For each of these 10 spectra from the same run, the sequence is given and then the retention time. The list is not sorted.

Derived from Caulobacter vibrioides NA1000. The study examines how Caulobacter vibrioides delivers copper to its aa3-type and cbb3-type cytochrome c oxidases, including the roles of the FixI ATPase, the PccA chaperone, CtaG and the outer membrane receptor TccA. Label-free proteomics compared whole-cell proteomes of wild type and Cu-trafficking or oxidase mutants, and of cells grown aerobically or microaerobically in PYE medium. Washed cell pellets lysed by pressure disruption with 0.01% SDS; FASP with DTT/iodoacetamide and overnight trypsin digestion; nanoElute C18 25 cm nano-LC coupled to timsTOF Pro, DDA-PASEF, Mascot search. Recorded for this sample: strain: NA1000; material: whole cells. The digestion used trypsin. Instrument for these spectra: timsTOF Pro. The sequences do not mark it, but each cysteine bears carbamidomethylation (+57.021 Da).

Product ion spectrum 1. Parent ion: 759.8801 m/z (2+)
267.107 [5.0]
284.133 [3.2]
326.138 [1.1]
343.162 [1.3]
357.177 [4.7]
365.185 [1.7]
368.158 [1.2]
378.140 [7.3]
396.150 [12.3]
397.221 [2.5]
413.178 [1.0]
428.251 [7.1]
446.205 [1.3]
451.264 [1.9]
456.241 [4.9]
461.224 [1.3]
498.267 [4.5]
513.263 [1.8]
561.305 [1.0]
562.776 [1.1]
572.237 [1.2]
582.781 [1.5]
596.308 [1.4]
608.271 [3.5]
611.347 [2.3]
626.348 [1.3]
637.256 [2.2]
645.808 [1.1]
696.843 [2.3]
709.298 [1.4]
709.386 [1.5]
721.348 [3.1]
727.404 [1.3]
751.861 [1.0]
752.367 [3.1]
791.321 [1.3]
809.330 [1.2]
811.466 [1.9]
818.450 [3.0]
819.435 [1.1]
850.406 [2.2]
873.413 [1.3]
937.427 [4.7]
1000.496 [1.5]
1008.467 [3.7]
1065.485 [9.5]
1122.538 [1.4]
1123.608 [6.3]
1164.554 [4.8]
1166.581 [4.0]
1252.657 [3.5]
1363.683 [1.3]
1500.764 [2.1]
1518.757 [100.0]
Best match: HEEPGSATVLTLGAH
Confidence: very strong
Competing matches: none close
Peaks accounted for: 267.107: b2; 284.133: y3; 368.158: a3; 378.140: b3-H2O; 396.150: b3; 397.221: y4; 498.267: y5; 513.263: internal PGSATV; 611.347: y6; 637.256: b6; 791.321: b8-H2O; 809.330: b8; 811.466: y8; 1122.538: b11; 1123.608: y12; 1252.657: y13; 1363.683: b14; 1518.757: p
Retention time: 30.4 min

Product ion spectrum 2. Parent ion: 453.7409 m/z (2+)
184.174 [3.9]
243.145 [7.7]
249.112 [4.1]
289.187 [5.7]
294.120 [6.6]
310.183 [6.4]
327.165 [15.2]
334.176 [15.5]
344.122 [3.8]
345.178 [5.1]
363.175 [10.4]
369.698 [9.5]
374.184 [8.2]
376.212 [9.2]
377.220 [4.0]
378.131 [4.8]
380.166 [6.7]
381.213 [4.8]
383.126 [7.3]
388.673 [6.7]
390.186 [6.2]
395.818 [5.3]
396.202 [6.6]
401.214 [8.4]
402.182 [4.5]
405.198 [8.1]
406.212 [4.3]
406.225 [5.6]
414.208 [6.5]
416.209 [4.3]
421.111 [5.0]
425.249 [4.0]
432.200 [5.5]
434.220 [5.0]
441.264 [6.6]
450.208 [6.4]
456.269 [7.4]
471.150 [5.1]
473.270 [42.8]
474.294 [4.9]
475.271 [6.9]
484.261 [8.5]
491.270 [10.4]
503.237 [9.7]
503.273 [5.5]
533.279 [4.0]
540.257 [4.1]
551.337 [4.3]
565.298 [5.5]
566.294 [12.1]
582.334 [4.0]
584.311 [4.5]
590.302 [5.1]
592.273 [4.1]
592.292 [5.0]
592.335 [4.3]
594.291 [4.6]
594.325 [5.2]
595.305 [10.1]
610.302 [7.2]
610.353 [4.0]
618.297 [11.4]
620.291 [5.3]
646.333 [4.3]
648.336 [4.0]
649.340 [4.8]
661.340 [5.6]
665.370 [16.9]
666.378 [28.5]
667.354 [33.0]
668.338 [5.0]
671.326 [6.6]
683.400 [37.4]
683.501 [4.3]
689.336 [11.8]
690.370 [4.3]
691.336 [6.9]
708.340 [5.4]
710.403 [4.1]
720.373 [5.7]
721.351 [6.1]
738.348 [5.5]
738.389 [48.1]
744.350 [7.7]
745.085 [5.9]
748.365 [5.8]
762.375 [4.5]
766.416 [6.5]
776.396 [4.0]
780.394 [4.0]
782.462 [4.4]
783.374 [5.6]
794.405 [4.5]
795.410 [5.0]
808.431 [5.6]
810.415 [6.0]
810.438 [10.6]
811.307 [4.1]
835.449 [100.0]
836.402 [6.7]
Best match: APAGHPSAAK
Confidence: very strong
Competing matches: none close
Peaks accounted for: 289.187: y3; 327.165: internal PSAA; 334.176: y7++; 345.178: b8++; 363.175: internal PAGH; 369.698: y8++; 416.209: b5-H2O; 434.220: b5; 473.270: y5; 590.302: a7; 618.297: b7; 649.340: y7-H2O; 661.340: a8; 667.354: y7; 671.326: b8-H2O; 689.336: b8; 720.373: y8-H2O; 721.351: y8-NH3; 738.389: y8; 835.449: y9
Retention time: 33.5 min

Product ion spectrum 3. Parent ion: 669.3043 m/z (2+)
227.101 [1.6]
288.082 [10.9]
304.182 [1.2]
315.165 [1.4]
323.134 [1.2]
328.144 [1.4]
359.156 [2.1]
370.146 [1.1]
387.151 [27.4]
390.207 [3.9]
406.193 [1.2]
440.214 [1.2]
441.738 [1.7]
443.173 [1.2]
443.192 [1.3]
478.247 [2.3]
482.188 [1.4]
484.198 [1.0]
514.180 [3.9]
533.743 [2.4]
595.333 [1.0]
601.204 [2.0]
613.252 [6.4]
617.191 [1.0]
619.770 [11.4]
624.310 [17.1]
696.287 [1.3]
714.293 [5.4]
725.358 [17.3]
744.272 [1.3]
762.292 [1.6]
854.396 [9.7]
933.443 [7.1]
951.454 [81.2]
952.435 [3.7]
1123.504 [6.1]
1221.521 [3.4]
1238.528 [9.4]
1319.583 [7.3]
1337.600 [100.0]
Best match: VN(deam)GDPETFSSQR
Confidence: very strong
Competing matches: none close
Peaks accounted for: 227.101: internal PE; 288.082: internal N(deam)GD; 359.156: a4; 387.151: b4; 390.207: y3; 484.198: b5; 533.743: y9++; 613.252: b6; 619.770: y11++; 624.310: y5; 696.287: b7-H2O; 714.293: b7; 725.358: y6; 854.396: y7; 933.443: y8-H2O; 951.454: y8; 1123.504: y10; 1238.528: y11; 1337.600: p
Retention time: 21.0 min

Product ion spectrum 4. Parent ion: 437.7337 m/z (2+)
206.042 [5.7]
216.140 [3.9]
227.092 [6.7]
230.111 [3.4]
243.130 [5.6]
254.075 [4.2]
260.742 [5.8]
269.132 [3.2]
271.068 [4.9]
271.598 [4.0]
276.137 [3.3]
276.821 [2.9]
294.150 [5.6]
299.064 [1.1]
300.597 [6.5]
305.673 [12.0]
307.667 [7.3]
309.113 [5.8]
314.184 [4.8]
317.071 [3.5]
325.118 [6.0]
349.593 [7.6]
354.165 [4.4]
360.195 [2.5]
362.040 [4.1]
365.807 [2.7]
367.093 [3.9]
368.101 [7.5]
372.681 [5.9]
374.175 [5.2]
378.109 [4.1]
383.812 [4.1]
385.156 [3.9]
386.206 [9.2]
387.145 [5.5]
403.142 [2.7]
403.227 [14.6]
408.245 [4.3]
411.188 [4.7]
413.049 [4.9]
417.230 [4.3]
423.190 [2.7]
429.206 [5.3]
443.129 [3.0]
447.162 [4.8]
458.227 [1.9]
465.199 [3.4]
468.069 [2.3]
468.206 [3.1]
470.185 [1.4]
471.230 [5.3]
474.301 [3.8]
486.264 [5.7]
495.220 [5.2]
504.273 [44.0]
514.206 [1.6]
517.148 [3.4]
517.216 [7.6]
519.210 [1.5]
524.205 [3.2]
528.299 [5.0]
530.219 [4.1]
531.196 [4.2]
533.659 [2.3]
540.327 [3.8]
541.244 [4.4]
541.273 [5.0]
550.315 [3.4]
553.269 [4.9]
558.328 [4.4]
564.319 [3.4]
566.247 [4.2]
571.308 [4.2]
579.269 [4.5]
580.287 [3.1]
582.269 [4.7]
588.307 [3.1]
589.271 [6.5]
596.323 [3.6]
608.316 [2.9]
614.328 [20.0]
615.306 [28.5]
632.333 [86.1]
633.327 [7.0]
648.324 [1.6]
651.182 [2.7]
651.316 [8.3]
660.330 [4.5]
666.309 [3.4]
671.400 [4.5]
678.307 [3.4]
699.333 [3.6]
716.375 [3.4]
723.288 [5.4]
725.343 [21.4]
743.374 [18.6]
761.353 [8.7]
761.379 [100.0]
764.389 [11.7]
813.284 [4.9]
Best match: IEQTVER
Confidence: very strong
Competing matches: none close
Peaks accounted for: 230.111: internal QT; 243.130: b2; 307.667: y5-H2O++; 354.165: b3-NH3; 372.681: y6-NH3++; 386.206: y3-NH3; 403.227: y3; 486.264: y4-H2O; 504.273: y4; 571.308: b5; 614.328: y5-H2O; 615.306: y5-NH3; 632.333: y5; 743.374: y6-H2O; 761.379: y6
Retention time: 38.0 min

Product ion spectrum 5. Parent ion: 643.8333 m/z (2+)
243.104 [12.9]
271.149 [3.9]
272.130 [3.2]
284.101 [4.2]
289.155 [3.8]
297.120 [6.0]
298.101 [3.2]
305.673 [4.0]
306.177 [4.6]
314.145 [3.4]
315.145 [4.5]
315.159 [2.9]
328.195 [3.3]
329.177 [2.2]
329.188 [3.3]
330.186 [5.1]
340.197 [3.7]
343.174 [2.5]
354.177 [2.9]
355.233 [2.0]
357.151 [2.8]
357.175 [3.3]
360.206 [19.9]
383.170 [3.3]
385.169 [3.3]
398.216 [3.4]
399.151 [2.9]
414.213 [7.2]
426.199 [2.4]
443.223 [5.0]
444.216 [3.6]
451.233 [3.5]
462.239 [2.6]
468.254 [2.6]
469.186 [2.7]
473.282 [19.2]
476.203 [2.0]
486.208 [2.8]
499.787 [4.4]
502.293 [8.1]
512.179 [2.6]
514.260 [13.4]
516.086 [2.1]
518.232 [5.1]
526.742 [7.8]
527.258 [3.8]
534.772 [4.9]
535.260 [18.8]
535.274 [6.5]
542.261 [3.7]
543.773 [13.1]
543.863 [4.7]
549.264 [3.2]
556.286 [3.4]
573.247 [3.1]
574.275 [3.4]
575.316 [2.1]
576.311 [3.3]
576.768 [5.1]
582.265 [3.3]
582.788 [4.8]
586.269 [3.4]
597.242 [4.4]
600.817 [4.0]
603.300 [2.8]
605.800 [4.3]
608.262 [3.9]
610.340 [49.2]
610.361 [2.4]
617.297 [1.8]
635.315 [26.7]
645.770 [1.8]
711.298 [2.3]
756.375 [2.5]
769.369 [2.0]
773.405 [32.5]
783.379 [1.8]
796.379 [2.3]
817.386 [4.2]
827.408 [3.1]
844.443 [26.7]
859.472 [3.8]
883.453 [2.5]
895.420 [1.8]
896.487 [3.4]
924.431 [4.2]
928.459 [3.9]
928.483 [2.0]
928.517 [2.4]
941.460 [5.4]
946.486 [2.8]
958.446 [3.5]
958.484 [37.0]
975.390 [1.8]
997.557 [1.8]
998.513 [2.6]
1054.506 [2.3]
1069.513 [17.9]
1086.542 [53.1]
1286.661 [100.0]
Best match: SIQNAYHLANR
Confidence: very strong
Competing matches: none close
Peaks accounted for: 271.149: y2-H2O; 272.130: y2-NH3; 305.673: y5++; 314.145: internal QNA; 329.177: b3; 343.174: y3-NH3; 414.213: y7-NH3++; 426.199: b4-NH3; 443.223: b4; 473.282: y4; 486.208: internal NAYH; 514.260: b5; 535.260: y9-NH3++; 543.773: y9++; 610.340: y5; 635.315: p-NH3++; 756.375: y6-NH3; 773.405: y6; 796.379: b7-H2O; 827.408: y7-NH3; 844.443: y7; 941.460: y8-NH3; 958.484: y8; 998.513: b9; 1069.513: y9-NH3; 1086.542: y9; 1286.661: p
Retention time: 28.4 min

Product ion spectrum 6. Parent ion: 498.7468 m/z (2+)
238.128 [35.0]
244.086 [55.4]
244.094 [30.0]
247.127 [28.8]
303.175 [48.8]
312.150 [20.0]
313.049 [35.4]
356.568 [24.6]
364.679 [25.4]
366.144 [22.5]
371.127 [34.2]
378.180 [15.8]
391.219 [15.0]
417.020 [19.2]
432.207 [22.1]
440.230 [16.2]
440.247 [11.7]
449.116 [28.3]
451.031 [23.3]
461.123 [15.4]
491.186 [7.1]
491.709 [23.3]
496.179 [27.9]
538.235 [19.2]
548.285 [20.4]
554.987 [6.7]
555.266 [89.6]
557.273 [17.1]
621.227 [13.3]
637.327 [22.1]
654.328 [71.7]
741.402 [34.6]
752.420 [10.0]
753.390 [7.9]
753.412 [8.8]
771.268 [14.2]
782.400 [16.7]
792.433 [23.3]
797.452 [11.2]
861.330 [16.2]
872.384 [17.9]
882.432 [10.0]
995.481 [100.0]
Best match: GGEVVN(deam)HAGR
Confidence: very strong
Competing matches: none close
Peaks accounted for: 244.094: b3; 303.175: y3; 440.230: y4; 538.235: y5-NH3; 555.266: y5; 654.328: y6; 753.390: y7; 882.432: y8
Retention time: 11.8 min

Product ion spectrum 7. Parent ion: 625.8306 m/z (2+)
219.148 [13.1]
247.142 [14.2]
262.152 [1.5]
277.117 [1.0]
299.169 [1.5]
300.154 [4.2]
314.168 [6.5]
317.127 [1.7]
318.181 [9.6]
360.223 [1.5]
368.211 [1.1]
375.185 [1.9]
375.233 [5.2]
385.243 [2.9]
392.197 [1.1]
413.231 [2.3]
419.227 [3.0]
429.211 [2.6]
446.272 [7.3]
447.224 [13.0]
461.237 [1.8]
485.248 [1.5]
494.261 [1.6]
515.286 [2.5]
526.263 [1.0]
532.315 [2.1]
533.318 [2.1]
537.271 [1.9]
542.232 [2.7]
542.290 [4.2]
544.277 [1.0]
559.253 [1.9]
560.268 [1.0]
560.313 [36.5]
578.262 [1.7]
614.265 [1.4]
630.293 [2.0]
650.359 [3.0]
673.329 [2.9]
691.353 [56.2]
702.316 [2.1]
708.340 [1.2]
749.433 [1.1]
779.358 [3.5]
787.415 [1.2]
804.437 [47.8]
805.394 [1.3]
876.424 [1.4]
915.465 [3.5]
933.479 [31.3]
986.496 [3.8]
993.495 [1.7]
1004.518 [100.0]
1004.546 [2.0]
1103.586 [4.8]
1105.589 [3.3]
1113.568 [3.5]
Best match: FVAELMNAISR
Confidence: very strong
Competing matches: none close
Peaks accounted for: 219.148: a2; 247.142: b2; 262.152: y2; 299.169: internal NAI; 300.154: internal VAE; 314.168: internal AEL; 317.127: internal MNA; 318.181: b3; 375.233: y3; 419.227: a4; 429.211: b4-H2O; 446.272: y4; 447.224: b4; 532.315: a5; 542.290: b5-H2O; 560.313: b5; 673.329: b6-H2O; 691.353: b6; 787.415: y7-NH3; 804.437: y7; 805.394: b7; 876.424: b8; 915.465: y8-H2O; 933.479: y8; 986.496: y9-H2O; 1004.518: y9; 1103.586: y10
Retention time: 40.4 min

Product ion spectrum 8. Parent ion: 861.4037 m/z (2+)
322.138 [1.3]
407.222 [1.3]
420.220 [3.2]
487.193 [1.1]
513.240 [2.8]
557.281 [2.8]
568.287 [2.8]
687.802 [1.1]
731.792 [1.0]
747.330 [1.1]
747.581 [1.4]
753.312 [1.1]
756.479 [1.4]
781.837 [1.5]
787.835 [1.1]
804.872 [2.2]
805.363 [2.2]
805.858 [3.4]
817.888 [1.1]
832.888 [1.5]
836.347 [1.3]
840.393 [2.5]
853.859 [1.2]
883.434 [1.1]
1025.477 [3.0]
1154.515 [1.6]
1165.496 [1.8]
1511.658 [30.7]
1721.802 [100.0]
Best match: LPHGYEGQGPEHSSAR
Confidence: very strong
Competing matches: none close
Peaks accounted for: 420.220: y4; 487.193: internal HGYE; 513.240: y10++; 557.281: y5; 568.287: b5; 687.802: y13++; 747.330: y14-H2O++; 840.393: y8; 1025.477: y10; 1154.515: y11; 1511.658: y14; 1721.802: p
Retention time: 16.5 min

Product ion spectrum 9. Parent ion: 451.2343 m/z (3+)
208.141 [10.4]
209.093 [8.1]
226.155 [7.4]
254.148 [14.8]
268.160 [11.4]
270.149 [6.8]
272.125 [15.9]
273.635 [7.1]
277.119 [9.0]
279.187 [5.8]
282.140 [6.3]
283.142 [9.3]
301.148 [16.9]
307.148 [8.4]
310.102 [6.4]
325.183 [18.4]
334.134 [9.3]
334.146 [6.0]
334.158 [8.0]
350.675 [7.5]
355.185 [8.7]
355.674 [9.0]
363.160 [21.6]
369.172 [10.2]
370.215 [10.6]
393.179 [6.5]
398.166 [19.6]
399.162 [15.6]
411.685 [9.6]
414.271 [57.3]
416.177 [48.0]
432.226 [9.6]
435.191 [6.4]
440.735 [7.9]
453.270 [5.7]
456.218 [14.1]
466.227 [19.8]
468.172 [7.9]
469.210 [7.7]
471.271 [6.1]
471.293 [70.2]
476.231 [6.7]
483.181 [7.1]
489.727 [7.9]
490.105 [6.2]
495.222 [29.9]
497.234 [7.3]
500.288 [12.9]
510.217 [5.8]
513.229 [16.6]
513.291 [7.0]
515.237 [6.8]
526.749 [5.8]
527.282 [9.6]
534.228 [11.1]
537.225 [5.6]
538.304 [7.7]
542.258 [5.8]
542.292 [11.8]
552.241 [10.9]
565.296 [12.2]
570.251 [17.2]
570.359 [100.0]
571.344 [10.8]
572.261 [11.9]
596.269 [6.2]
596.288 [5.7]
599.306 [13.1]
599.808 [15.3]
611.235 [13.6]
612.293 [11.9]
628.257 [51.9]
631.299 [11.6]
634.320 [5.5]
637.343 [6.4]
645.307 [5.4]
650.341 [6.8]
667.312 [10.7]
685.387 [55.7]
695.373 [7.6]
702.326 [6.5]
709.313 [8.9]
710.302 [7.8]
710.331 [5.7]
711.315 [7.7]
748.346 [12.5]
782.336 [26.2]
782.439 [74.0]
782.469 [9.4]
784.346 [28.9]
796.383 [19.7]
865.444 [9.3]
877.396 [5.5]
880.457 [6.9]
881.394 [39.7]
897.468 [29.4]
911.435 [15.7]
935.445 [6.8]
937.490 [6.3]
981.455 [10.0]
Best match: GPN(deam)GKDPDVGPVAK
Confidence: strong
Competing matches: none close
Peaks accounted for: 254.148: internal VGP; 272.125: internal DVG; 277.119: b6-NH3++; 301.148: internal N(deam)GK; 310.102: b4-NH3; 334.158: b7++; 414.271: y4; 416.177: internal N(deam)GKD; 432.226: y13+++; 466.227: internal PDVGP; 471.293: y5; 513.229: internal PN(deam)GKD; 513.291: y10++; 542.258: a6; 552.241: b6-H2O; 565.296: internal PDVGPV; 570.251: b6; 570.359: y6; 599.306: y12++; 599.808: y12++ isotope; 667.312: b7; 685.387: y7; 782.336: b8; 782.439: y8; 881.394: b9; 897.468: y9
Retention time: 18.2 min

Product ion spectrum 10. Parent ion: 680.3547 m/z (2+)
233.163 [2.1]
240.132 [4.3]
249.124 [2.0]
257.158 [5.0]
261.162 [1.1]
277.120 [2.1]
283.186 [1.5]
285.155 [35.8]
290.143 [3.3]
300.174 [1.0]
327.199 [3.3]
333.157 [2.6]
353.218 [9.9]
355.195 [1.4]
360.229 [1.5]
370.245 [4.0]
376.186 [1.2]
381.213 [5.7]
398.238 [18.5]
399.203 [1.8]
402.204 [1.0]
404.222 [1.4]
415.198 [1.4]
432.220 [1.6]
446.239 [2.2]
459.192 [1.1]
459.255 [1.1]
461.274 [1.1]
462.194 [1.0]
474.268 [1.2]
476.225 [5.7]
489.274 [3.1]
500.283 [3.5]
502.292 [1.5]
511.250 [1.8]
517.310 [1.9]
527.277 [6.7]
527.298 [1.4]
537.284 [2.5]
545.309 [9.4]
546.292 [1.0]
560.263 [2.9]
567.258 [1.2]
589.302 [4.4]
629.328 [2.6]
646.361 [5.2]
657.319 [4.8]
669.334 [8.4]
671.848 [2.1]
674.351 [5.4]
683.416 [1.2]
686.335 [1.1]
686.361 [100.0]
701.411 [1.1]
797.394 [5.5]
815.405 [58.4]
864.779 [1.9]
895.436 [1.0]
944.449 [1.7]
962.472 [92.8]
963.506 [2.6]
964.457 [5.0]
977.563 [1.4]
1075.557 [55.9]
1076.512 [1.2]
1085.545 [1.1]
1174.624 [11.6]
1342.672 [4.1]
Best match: ANVLFEPLWDR
Confidence: very strong
Competing matches: none close
Peaks accounted for: 233.163: internal LF-CO; 249.124: internal FE-CO; 257.158: a3; 261.162: internal LF; 277.120: internal FE; 285.155: b3; 290.143: y2; 360.229: internal VLF; 370.245: a4; 381.213: b4-NH3; 398.238: b4; 399.203: y6-H2O++; 415.198: internal LWD; 474.268: internal NVLF; 476.225: y3; 489.274: internal VLFE; 517.310: a5; 527.298: b5-H2O; 545.309: b5; 589.302: y4; 657.319: b6-NH3; 669.334: y5-NH3; 671.848: p-NH3++; 674.351: b6; 686.361: y5; 797.394: y6-H2O; 815.405: y6; 962.472: y7; 1075.557: y8; 1174.624: y9
Retention time: 43.7 min